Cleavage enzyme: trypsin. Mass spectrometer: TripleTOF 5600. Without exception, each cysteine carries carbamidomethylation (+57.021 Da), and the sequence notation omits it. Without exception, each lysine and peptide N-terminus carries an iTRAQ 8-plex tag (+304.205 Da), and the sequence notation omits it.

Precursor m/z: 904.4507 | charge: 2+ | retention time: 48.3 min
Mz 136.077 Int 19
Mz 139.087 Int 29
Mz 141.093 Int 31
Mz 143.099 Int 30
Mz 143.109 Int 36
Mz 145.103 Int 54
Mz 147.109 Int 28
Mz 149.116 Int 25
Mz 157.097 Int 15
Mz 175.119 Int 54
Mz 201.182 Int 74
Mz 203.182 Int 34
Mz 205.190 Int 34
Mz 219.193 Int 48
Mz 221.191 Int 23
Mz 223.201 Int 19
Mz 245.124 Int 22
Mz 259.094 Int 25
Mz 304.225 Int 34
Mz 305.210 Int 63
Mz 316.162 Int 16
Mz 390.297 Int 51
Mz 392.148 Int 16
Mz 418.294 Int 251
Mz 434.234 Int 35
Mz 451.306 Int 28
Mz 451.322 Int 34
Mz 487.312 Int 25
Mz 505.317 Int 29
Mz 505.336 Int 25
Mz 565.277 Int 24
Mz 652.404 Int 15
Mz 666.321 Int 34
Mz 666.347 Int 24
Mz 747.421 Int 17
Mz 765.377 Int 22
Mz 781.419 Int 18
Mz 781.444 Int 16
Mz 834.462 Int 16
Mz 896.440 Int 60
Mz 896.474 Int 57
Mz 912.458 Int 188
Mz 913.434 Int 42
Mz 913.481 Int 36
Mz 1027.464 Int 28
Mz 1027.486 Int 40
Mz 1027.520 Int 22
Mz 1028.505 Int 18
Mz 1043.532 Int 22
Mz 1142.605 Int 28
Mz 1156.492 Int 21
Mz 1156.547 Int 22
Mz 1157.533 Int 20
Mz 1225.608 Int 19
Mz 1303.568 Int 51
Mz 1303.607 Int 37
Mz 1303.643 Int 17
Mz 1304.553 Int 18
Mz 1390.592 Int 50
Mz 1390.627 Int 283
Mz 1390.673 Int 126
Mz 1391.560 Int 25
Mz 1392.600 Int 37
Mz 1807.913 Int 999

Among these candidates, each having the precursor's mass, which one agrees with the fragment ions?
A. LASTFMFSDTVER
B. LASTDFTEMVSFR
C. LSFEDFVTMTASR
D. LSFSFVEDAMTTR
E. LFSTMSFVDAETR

C fits best. Per candidate, the matched b and y ions number 3 for A, 3 for B, 17 for C, 7 for D and 5 for E.

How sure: strong, 90%
Annotation: 1807.913 -> parent; 1390.627 -> y12; 418.294 -> b1; 912.458 -> y8; 896.474 -> b5; 175.119 -> y1; 390.297 -> a1; 1027.486 -> y9; 1303.607 -> y11; 434.234 -> y4; 666.321 -> y6; 1142.605 -> b7; 487.312 -> b2-H2O; 505.336 -> b2; 565.277 -> y5; 1043.532 -> b6; 765.377 -> y7; 1156.547 -> y10; 245.124 -> y2-NH3; 781.444 -> b4; 316.162 -> y3-NH3; 392.148 -> internal FED; 652.404 -> b3